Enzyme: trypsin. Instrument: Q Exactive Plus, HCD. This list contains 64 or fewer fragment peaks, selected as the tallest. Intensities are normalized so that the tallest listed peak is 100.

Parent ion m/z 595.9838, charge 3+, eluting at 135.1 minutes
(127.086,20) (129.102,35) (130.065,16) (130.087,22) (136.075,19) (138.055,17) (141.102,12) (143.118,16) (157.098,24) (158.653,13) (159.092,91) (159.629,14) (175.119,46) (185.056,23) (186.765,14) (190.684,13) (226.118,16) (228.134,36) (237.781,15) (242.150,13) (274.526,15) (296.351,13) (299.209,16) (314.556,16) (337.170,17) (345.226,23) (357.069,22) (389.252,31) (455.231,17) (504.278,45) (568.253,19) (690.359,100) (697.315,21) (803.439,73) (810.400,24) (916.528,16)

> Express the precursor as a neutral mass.
Using (m/z − 1.00728) × 3, the mass is 1784.930 Da.

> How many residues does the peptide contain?
Peptide length = 16 residues.

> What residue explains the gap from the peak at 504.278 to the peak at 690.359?
Taking the difference yields 186.081, in agreement with tryptophan (W), residue mass 186.079.

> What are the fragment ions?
{"175.119": "y1 +R", "389.252": "y3 +IT", "504.278": "y4 +D", "690.359": "y5 +W", "803.439": "y6 +I", "916.528": "y7 +I", "157.098": "b2 +VG", "228.134": "b3 +A", "337.170": "y5-NH3 2+", "129.102": "a2", "242.150": "internal AVA", "159.092": "imm(W)"}

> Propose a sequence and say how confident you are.
VGAVAGNDWIIWDITR
Assignment confidence: 99%

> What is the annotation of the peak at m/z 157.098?
The peak at m/z 157.098 belongs to b2, i.e. the first 2 residues (VG), charge 1+.